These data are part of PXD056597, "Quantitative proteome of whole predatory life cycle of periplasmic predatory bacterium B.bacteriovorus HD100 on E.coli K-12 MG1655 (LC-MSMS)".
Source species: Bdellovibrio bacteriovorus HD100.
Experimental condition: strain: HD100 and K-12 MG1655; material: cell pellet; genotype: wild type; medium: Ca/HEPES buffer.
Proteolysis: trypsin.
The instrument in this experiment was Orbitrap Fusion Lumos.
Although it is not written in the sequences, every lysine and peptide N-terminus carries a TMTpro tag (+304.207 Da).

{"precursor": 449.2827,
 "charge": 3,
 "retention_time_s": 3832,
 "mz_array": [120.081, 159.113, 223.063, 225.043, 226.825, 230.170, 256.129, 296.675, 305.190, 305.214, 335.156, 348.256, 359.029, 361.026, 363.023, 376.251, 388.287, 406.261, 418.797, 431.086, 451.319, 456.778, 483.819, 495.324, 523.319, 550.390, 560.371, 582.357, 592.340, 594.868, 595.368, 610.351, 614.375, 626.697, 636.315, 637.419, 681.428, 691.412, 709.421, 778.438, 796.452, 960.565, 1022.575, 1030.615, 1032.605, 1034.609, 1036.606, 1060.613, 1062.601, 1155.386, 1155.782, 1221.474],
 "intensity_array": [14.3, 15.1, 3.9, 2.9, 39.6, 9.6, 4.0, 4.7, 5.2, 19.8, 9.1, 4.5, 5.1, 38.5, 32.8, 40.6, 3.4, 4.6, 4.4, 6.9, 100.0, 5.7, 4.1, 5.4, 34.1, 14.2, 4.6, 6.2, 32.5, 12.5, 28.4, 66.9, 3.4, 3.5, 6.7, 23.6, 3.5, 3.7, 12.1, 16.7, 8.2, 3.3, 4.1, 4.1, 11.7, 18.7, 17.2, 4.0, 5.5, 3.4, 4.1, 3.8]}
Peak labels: 451.319 [y1 +K], 550.390 [y2 +V], 637.419 [y3 +S], 376.251 [b1 +A], 523.319 [b2 +F], 610.351 [b3 +S], 709.421 [b4 +V], 796.452 [b5 +S], 592.340 [b3-H2O], 691.412 [b4-H2O], 778.438 [b5-H2O], 348.256 [a1], 495.324 [a2], 582.357 [a3], 681.428 [a4], 120.081 [imm. F], 305.214 [cleaved tag]
Peptide candidates:
1) AFSVSVK	99%
Chemical formula: C50[13C]14H106N10[15N]4O16
Error: +0.0 ppm
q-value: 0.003
Protein: GTPase Era (era, Q6MLR4)
Species: Bdellovibrio bacteriovorus
Residues whose order the peaks leave open: none